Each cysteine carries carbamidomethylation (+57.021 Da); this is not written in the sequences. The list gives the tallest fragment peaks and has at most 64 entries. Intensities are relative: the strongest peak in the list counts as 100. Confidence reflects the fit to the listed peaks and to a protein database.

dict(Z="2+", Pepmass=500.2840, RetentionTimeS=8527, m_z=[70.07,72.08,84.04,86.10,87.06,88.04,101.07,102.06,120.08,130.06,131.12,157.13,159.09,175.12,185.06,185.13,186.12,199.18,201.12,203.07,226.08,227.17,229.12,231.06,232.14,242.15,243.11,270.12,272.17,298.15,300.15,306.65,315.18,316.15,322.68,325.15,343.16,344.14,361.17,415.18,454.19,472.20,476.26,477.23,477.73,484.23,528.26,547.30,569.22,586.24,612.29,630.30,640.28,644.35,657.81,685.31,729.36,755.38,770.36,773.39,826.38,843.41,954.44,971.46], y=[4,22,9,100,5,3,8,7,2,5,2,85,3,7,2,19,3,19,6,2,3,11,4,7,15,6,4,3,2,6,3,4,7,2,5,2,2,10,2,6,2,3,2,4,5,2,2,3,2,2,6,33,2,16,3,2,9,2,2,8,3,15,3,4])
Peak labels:
272.17  y(2) +RP
476.26  y(4) +GF
547.30  y(5) +A
644.35  y(6) +P
322.68  y(6)²⁺
773.39  y(7) +E
227.17  b(2) +LI
755.38  y(7)-H2O
199.18  a(2)
70.07  imm P
84.04  imm E-H2O
86.10  imm L/I
102.06  imm E
120.08  imm F
Peptide: LIEPAGFRP - 0.99
Modified residues: none; Elemental formula: C47H74N12O12; Theoretical neutral mass: 998.5549 Da; Backbone bonds with an ion: 5 of 8; Observed mass: 998.553 Da; Order not fixed by the main ion series: G6-F7, R8-P9

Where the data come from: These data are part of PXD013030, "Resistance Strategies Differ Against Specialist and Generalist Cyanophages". The proteins underwent trypsin digestion. The fragmentation method was HCD, and the measurements were made on Q Exactive.